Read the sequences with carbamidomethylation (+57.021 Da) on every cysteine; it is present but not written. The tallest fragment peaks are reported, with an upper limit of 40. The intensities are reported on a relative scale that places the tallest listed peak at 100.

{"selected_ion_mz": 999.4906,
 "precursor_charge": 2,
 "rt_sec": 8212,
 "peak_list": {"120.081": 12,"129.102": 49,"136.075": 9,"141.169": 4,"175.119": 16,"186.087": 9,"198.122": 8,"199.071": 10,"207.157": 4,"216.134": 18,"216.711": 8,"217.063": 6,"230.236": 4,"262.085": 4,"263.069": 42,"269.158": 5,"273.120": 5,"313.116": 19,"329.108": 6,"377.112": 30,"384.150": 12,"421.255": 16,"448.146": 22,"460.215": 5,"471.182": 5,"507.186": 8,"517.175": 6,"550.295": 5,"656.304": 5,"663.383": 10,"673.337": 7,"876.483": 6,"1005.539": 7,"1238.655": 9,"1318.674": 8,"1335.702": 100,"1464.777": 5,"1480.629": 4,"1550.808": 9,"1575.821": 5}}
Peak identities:
- y1+, 175.119
- y3+, 421.255
- y4+, 550.295
- y5+, 663.383
- y7+, 876.483
- y10+, 1238.655
- y11+, 1335.702
- y13+, 1550.808
- b2+, 263.069
- b3+, 377.112
- b4+, 448.146
- y11-NH3+, 1318.674
- b2-CH4SO+, 199.071
- b3-CH4SO+, 313.116
- b4-CH4SO+, 384.150
- b5-CH4SO+, 471.182
- b5-H2O+, 517.175
- int(NA), 186.087
- int(SK-H2O), 198.122
- int(SK), 216.134
- int(NAS), 273.120
- int(PSFQ), 460.215
- imm(F), 120.081
Candidate peptides: {"M[Oxidation]DNASKPSFQNVLEFVR": "99%"}
Modifications: oxidation on M1; Monoisotopic mass: 1996.9677 Da; Precursor mass error: -0.5 ppm; Bond coverage: 10 of 16; Protein match: Pole-localizer protein TmaR (tmaR, B4ETB9); Residues: 1-17; Observed mass: 1996.967 Da; Stretches of unproven order: M1-D2, S5-K6, S8-Q10, N11-V12, F15-V16

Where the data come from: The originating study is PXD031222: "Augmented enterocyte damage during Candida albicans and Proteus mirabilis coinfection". The study covers Candida albicans and Proteus mirabilis HI4320. The study asks why coinfection of enterocytes with Candida albicans and Proteus mirabilis causes more host cell damage than either microbe alone. For proteomics, P. mirabilis was grown in plain cell culture medium (KBM) or in Candida-conditioned KBM (CCM) for 5 h. Bacterial pellets (proteome) and supernatants (secretome) were analysed to compare hemolysin HpmA abundance. Digestion was done with trypsin. Spectra were acquired on Q Exactive HF.